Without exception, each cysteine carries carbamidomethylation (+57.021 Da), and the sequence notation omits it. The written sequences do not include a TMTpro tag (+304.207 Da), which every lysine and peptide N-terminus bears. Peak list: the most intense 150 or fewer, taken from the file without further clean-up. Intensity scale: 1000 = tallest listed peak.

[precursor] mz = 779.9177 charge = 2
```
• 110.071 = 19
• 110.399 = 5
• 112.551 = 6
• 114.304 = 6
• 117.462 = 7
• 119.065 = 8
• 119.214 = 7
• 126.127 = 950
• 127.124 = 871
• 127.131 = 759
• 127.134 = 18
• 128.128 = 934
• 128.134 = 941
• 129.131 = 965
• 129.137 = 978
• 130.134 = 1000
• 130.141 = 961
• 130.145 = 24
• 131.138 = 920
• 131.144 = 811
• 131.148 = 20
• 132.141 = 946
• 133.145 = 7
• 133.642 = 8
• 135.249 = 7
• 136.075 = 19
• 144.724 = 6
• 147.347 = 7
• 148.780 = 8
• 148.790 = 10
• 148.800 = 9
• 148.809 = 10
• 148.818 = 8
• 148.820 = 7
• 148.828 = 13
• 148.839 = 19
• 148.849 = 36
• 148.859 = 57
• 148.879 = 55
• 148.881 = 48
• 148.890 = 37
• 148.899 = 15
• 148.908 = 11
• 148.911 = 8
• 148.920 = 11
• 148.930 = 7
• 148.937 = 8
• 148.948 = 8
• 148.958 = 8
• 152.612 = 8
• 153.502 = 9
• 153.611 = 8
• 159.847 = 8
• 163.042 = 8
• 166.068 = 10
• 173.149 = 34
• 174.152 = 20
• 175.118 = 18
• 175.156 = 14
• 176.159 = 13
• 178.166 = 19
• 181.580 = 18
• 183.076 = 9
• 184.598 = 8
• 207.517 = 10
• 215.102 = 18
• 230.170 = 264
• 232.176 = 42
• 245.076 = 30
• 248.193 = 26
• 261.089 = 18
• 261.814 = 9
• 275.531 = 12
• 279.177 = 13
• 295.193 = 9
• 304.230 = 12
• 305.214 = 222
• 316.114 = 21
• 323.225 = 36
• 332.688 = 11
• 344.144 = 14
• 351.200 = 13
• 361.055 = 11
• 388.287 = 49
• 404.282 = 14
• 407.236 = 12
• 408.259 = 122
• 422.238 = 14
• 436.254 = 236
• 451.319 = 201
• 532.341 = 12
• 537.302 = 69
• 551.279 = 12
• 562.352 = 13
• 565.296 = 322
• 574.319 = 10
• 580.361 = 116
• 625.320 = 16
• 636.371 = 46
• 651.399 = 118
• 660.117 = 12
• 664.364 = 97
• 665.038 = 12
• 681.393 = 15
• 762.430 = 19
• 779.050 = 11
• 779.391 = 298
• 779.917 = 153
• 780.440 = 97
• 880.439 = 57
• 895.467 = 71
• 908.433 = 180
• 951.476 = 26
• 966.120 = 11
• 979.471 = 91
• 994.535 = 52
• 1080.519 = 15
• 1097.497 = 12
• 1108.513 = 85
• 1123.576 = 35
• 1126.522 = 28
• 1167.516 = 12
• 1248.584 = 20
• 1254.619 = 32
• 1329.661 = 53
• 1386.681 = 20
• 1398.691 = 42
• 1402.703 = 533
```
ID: MEVDEAEK (99%)
Formula: C54[13C]14H113N11[15N]4O23S; Share of listed intensity explained: 84%; Bonds covered: 6 of 7; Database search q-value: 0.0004; Measured neutral mass: 1557.821 Da; Residues the ladder does not order: D4-E5
Marked peaks: 126.127 reporter, 127.124 reporter, 127.131 reporter, 127.134 reporter, 128.128 reporter, 128.134 reporter, 129.131 reporter, 129.137 reporter, 130.134 reporter, 130.141 reporter, 130.145 reporter, 131.138 reporter, 131.144 reporter, 131.148 reporter, 132.141 reporter, 133.145 reporter, 215.102 VD internal, 245.076 DE internal, 305.214 intact tag, 316.114 DEA internal, 344.144 EVD internal, 408.259 a1, 436.254 b1, 451.319 y1, 537.302 a2, 562.352 y2-H2O, 565.296 b2, 580.361 y2, 636.371 a3, 651.399 y3, 664.364 b3, 762.430 y4-H2O, 779.917 prec++, 880.439 a5, 895.467 y5, 908.433 b5, 951.476 a6, 979.471 b6, 994.535 y6, 1080.519 a7, 1108.513 b7, 1123.576 y7

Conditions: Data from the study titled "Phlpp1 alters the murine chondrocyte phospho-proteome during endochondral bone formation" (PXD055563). The sample comes from Mus musculus. Experimental condition: material: chondrocytes; extract: total protein (unenriched); fraction: 03. The enzyme used for digestion was trypsin. Source instrument: Orbitrap Fusion Lumos.